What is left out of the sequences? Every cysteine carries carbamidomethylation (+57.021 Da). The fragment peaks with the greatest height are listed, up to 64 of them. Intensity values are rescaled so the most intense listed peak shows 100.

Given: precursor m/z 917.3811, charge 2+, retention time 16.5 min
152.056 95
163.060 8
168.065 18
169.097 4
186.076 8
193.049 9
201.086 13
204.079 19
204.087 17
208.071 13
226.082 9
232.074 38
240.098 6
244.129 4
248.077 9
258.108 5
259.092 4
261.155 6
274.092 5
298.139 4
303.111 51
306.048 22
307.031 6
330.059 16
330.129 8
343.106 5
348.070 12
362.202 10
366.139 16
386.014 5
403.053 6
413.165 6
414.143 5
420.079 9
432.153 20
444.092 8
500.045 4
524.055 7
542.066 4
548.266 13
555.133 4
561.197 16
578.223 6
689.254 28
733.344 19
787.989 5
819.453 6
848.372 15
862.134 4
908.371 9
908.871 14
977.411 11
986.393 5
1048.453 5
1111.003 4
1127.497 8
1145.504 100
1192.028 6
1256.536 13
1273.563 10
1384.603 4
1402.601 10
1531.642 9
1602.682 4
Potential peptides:
1. CAAEEQPAEDGQGETNK (confidence 99%)
Formula: C71H112N22O33S
Cleavages seen: 12 of 16
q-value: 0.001
Neutral mass: 1832.748 Da
Order taken from the database: C1-A2, G11-Q12, G13-E14, N16-K17
Labelled peaks:
m/z 1145.504: y11
m/z 303.111: b3
m/z 232.074: b2
m/z 689.254: b6
m/z 432.153: b4
m/z 204.079: a2
m/z 733.344: y7
m/z 561.197: b5
m/z 848.372: y8
m/z 908.871: parent-NH3 2+
m/z 548.266: y5
m/z 201.086: int AE
m/z 1256.536: y12-NH3
m/z 977.411: y9
m/z 1273.563: y12
m/z 1402.601: y13
m/z 362.202: y3
m/z 908.371: parent-H2O 2+
m/z 1531.642: y14
m/z 1127.497: y11-H2O
m/z 330.129: int AEE
m/z 261.155: y2
m/z 413.165: int PAED
m/z 240.098: int EQ-H2O
m/z 1048.453: y10
m/z 986.393: b9
m/z 258.108: int EQ
m/z 414.143: b4-H2O
m/z 1602.682: y15
m/z 298.139: int PAE
m/z 244.129: y2-NH3
m/z 169.097: int PA
m/z 1384.603: y13-H2O
m/z 259.092: int EE

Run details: Peptides were produced with trypsin as the protease. The method of fragmentation was HCD.